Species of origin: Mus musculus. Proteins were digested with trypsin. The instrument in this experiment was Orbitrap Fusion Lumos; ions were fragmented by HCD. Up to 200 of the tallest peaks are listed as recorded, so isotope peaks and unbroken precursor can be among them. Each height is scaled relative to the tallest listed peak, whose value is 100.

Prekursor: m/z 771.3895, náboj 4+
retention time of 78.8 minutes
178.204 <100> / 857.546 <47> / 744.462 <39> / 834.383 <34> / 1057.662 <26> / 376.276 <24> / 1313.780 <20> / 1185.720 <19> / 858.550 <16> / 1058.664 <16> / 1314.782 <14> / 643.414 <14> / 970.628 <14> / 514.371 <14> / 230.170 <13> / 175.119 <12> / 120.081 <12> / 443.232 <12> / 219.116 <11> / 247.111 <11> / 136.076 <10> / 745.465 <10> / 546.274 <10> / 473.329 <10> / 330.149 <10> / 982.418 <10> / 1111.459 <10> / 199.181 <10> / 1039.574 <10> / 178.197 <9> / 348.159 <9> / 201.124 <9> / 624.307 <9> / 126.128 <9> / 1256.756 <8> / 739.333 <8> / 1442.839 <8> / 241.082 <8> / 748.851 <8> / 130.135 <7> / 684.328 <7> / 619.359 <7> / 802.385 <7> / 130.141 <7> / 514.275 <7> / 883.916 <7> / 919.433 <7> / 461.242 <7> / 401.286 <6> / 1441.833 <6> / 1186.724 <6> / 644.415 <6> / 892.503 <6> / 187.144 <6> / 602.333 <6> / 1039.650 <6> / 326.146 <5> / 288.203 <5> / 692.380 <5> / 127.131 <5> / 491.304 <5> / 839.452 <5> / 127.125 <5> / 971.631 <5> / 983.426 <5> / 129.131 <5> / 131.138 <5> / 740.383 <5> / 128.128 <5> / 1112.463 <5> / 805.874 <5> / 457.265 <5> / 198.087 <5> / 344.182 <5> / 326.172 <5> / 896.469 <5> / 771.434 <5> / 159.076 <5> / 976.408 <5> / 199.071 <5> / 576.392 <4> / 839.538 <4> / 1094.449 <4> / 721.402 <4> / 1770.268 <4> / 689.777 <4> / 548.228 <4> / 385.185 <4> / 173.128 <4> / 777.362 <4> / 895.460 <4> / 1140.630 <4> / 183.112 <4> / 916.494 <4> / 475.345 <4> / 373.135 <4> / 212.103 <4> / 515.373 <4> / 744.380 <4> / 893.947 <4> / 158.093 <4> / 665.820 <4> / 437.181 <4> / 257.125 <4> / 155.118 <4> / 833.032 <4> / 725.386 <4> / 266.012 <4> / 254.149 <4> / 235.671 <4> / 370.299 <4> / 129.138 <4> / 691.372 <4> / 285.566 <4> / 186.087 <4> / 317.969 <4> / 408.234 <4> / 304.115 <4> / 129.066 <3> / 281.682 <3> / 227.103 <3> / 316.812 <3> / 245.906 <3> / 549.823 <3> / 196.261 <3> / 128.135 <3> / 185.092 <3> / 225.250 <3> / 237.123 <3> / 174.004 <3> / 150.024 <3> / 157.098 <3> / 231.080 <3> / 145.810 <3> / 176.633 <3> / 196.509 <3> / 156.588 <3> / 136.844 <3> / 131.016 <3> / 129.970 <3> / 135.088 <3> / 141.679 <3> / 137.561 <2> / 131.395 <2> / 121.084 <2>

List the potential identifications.
M(ox)VTLYDNEEVGSESAQGAQSLLTELILR (99%)

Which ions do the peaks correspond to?
126.128 → tag reporter
127.125 → tag reporter
127.131 → tag reporter
128.128 → tag reporter
128.135 → tag reporter
129.066 → internal GA
129.131 → tag reporter
129.138 → tag reporter
130.135 → tag reporter
130.141 → tag reporter
131.138 → tag reporter
136.076 → imm Y
157.098 → internal VG
158.093 → y_1-17
159.076 → internal SA
173.128 → internal VT-28
175.119 → y_1
183.112 → b_2-64
186.087 → internal QG
201.124 → internal VT
219.116 → a_2
247.111 → b_2
257.125 → internal AQG
288.203 → y_2
304.115 → internal SES
326.172 → internal LTE-18
330.149 → b_3-18
344.182 → internal LTE
348.159 → b_3
373.135 → internal NEE
385.185 → internal QGAQ
401.286 → y_3
443.232 → b_4-18
457.265 → internal LLTE
461.242 → b_4
514.371 → y_4
515.373 → y_4 isotope
624.307 → b_5
643.414 → y_5
644.415 → y_5 isotope
739.333 → b_6
744.462 → y_6
745.465 → y_6 isotope
839.538 → y_7-18
857.546 → y_7
858.550 → y_7 isotope
970.628 → y_8
971.631 → y_8 isotope
982.418 → b_8
983.426 → b_8 isotope
1039.650 → y_9-18
1057.662 → y_9
1058.664 → y_9 isotope
1111.459 → b_9
1112.463 → b_9 isotope
1185.720 → y_10
1186.724 → y_10 isotope
1256.756 → y_11
1313.780 → y_12
1314.782 → y_12 isotope
1441.833 → y_13
1442.839 → y_13 isotope

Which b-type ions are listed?
b2, b3, b4, b5, b6, b8 and b9.

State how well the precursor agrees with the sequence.
+3.7 ppm, based on a calculated m/z of 771.3867.

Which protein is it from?
Aspartyl aminopeptidase (Dnpep, Q9Z2W0), residues 292 to 319 (not unique: other genes encoding it, 1).